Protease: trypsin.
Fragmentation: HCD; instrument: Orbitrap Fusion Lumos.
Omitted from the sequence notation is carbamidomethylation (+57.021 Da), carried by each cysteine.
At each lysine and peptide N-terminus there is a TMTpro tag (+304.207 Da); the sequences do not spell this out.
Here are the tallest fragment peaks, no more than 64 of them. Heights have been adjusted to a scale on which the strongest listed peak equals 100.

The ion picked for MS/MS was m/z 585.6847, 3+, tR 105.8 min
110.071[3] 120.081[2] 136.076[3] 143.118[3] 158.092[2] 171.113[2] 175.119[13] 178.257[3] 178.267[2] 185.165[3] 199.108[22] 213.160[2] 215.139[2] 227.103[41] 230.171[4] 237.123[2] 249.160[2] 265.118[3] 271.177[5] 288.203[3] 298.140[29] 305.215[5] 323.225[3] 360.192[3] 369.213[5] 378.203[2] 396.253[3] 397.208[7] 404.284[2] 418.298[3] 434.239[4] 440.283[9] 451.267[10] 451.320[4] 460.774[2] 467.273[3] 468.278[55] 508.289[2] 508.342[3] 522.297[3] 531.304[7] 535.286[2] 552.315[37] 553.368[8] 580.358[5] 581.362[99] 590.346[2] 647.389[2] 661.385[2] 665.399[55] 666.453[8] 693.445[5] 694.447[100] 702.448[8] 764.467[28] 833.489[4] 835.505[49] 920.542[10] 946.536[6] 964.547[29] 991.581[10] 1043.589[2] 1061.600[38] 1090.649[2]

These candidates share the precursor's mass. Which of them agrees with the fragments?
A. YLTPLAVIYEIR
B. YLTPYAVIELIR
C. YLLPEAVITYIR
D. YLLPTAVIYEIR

YLLPEAVITYIR, listed as C.

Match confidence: very high, 99%
Explained peaks: 136.076 -> Y immonium | 143.118 -> AV-CO internal | 158.092 -> y1-NH3 | 171.113 -> AV internal | 175.119 -> y1 | 185.165 -> VI-CO internal | 199.108 -> PE-CO internal | 213.160 -> VI internal | 215.139 -> IT internal | 227.103 -> PE internal | 237.123 -> TY-CO internal | 265.118 -> TY internal | 271.177 -> y2-NH3 | 288.203 -> y2 | 298.140 -> PEA internal | 305.215 -> cleaved tag | 360.192 -> ITY-H2O internal | 378.203 -> ITY internal | 397.208 -> PEAV internal | 434.239 -> y3-NH3 | 440.283 -> a1 | 451.267 -> y3 | 468.278 -> b1 | 522.297 -> y9-H2O++ | 531.304 -> y9++ | 535.286 -> y4-NH3 | 552.315 -> y4 | 553.368 -> a2 | 581.362 -> b2 | 647.389 -> y5-H2O | 665.399 -> y5 | 666.453 -> a3 | 694.447 -> b3 | 764.467 -> y6 | 835.505 -> y7 | 920.542 -> b5 | 946.536 -> y8-H2O | 964.547 -> y8 | 991.581 -> b6 | 1043.589 -> y9-H2O | 1061.600 -> y9 | 1090.649 -> b7